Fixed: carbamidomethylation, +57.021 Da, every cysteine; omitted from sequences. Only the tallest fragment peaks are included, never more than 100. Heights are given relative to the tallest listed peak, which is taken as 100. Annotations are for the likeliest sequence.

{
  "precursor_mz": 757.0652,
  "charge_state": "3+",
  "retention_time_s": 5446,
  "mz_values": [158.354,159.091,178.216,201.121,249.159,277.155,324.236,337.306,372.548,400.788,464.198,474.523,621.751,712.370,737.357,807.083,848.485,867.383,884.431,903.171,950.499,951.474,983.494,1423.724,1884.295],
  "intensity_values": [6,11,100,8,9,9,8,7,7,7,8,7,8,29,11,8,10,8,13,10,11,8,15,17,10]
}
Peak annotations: 159.091 immonium W | 249.159 a2 | 277.155 b2 | 712.370 y11^2 | 737.357 y6 | 884.431 y7 | 983.494 y8 | 1423.724 y11
Match: YLNWIGVPTK(+114.04)VFNVGEYR
Posterior probability: 90%
Modifications: a diglycine remnant of ubiquitin on K10; Chemical formula: C107H157N27O28; Monoisotopic mass: 2268.1691 Da; Matched intensity: 33%; Bonds covered: 5 of 17; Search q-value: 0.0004; Protein: 6-phosphofructo-2-kinase/fructose-2,6-bisphosphatase 3 (PFKFB3, Q16875); Protein positions: 58-75; Species: Homo sapiens; Precursor neutral mass: 2268.174 Da

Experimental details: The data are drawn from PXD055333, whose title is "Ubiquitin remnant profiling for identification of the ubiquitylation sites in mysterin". Sample from Homo sapiens. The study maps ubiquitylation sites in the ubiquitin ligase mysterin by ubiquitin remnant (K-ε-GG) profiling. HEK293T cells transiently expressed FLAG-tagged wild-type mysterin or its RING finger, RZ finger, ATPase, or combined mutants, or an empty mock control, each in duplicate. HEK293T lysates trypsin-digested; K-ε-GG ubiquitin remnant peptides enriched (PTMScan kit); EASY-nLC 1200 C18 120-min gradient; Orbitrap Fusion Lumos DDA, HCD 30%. Experimental condition: strain: HEK293T; material: cells; genotype: mysterin RING finger mutant (H4014N) overexpression; extract: K-ε-GG ubiquitin remnant peptide enrichment. The proteins had been digested by trypsin. Acquisition: HCD on Orbitrap Fusion Lumos.